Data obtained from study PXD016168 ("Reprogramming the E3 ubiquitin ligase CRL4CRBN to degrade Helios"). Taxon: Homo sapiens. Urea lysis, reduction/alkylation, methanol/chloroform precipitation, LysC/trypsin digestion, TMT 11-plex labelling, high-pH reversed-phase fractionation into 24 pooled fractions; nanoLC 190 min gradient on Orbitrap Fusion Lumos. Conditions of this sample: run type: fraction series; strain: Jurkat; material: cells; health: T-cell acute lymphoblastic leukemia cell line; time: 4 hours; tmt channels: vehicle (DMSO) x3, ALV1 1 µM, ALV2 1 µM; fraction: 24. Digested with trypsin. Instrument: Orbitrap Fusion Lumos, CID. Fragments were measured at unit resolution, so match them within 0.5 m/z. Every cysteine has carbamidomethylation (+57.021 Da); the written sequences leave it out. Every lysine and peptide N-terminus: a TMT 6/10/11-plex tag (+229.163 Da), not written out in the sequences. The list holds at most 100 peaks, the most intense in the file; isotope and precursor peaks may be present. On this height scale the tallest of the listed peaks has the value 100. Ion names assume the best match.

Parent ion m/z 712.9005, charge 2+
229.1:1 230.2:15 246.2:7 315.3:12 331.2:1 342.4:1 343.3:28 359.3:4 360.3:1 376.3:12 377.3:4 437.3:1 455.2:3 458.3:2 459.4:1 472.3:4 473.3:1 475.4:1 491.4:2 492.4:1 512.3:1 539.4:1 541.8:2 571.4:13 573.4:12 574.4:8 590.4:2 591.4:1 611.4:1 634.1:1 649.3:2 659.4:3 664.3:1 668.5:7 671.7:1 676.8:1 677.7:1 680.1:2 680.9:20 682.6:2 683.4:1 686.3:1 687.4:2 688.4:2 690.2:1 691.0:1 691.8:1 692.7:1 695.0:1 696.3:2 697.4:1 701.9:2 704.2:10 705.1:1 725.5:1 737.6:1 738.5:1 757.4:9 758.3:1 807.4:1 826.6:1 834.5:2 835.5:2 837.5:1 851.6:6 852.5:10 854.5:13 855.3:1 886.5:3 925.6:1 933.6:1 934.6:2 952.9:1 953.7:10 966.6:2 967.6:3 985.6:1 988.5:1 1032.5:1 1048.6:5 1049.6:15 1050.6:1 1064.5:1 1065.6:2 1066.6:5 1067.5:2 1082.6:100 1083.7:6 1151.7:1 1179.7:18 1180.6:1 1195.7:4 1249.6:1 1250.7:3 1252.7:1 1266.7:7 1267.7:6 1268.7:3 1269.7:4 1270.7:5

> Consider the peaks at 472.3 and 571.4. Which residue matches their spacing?
The residue matching the gap of 99.1 is valine (V), residue mass 99.1.

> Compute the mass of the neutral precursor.
1423.786 Da, from (m/z − 1.00728) × 2.

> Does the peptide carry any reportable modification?
None.

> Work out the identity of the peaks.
{"246.2": "y2", "472.3": "y4", "571.4": "y5", "757.4": "y7", "886.5": "y8", "1082.6": "y10", "541.8": "y10++", "343.3": "b1", "668.5": "b4", "854.5": "b6", "953.7": "b7", "1179.7": "b9", "1250.7": "b10", "455.2": "y4-NH3", "967.6": "y9-H2O", "315.3": "a1", "704.2": "parent-H2O++", "473.3": "y4 iso1", "758.3": "y7 iso1", "1083.7": "y10 iso1", "1180.6": "b9 iso1"}

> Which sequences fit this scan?
IPVEGEVPEAR
Conf.: secure
Other possibilities: none in contention

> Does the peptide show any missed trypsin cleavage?
No, none.

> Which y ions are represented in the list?
y2, y4, y5, y7, y8 and y10.